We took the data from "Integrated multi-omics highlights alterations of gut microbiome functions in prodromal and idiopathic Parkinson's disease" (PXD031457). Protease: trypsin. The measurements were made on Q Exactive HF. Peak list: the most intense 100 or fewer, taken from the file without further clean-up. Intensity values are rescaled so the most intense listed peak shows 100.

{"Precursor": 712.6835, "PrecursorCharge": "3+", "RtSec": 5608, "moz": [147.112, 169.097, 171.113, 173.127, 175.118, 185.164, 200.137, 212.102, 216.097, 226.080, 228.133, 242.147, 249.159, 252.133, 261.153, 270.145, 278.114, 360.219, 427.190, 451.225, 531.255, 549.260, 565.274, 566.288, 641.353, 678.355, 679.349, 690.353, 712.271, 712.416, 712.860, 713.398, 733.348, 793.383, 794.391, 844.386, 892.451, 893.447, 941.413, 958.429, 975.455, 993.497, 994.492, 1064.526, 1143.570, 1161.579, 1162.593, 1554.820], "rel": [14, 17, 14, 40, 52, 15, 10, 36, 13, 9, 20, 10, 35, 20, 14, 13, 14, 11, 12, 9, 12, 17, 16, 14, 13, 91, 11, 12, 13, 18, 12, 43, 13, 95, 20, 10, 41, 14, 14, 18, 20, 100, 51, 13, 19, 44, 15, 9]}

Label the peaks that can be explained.
169.097 internal PA; 171.113 b2; 175.118 y1; 200.137 internal LN-CO; 212.102 internal NP; 216.097 internal NT; 228.133 internal LN; 252.133 internal PAT-H2O; 270.145 internal PAT; 278.114 internal YN; 427.190 internal NPNT; 451.225 y3; 531.255 b5-H2O; 549.260 b5; 565.274 y4; 678.355 y5; 793.383 y6; 794.391 y6 13C; 844.386 b8-NH3; 892.451 y7; 893.447 y7 13C; 958.429 b9-NH3; 975.455 b9; 993.497 y8; 994.492 y8 13C; 1064.526 y9; 1143.570 y10-H2O; 1161.579 y10

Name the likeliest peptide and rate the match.
IGTYNPNTNPATVDLNFER (0.99)

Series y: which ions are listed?
y1, y3, y4, y5, y6, y7, y8, y9 and y10.

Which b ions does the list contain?
b2, b5 and b9.

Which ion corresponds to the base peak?
Assignment for m/z 993.497: y8, i.e. the last 8 residues (TVDLNFER), charge 1+.

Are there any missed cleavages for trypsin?
No, none.